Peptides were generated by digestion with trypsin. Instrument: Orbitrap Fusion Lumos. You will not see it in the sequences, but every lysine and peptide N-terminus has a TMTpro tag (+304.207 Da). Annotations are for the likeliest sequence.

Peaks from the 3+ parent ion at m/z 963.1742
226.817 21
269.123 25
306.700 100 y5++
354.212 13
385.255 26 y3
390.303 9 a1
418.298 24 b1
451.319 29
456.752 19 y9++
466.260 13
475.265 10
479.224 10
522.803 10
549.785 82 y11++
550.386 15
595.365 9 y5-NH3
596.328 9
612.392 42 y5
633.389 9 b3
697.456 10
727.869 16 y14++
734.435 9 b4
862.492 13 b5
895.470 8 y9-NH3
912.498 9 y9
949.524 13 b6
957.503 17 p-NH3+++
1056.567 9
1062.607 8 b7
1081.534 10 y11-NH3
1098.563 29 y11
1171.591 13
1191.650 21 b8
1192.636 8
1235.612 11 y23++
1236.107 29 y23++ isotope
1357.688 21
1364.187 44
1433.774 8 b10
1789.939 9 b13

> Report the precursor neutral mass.
Take the m/z, subtract 1.00728, multiply what remains by 3, and you get 2886.501 Da.

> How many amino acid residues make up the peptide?
24 residues in total.

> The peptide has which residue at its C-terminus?
Residue: arginine (R).

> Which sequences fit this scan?
ISQTQSLEIELQDGEGGADARPLR (99%)

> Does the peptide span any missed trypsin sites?
No missed sites.

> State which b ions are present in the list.
b1, b3, b4, b5, b6, b7, b8, b10 and b13.

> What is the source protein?
Putative serine/threonine protein phosphatase (Bd2641, Q6MJX5), residues 27 to 50.

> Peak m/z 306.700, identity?
m/z 306.700: y5++, the last 5 residues (ARPLR), charge 2+.